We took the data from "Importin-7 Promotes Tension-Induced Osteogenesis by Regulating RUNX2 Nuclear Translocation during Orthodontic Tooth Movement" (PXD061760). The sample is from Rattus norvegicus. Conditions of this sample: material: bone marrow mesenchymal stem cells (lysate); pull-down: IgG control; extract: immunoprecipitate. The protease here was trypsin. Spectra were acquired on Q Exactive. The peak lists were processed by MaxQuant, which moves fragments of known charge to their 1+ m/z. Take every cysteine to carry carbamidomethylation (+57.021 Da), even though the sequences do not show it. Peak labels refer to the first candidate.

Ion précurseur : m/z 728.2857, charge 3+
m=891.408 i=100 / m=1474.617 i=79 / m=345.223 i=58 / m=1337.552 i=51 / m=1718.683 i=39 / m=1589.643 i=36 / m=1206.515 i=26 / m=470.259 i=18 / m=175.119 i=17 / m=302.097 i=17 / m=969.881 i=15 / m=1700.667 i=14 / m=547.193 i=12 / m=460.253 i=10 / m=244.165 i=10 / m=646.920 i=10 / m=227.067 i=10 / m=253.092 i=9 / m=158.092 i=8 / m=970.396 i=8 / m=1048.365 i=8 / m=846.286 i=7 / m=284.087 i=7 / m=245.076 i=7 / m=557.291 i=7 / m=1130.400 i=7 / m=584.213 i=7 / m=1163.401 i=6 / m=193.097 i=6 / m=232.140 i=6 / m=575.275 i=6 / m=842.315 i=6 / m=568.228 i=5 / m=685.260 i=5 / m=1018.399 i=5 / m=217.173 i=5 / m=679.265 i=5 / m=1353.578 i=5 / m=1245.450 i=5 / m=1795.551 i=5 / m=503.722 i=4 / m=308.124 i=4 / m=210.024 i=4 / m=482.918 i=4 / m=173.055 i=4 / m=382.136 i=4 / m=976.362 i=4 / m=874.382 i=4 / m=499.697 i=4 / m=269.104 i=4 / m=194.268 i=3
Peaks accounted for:
  175.119 y1
  232.140 y2
  345.223 y3
  460.253 y4
  575.275 y5
  891.408 y7
  503.722 y8^2
  1206.515 y10
  1337.552 y11
  1474.617 y12
  1589.643 y13
  1718.683 y14
  969.881 y16^2
  1048.365 b9
  976.362 b16^2
  158.092 y1-17
  874.382 y7-17
  1700.667 y14-18
  1018.399 y17-17^2
  227.067 internal-ED-18
  245.076 internal-ED
  253.092 internal-DH
  269.104 internal-HM
  382.136 internal-EDH
  547.193 internal-DCRD
Best match: [+43.0058]-SNGYEDHMAEDCRDDIGR
Match confidence: good, 90%
Matched intensity: 75%
Bonds covered: 14 of 17
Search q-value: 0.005
Measured neutral mass: 2181.835 Da
Residues whose order the peaks leave open: S1-N2, G3-Y4, C12-R13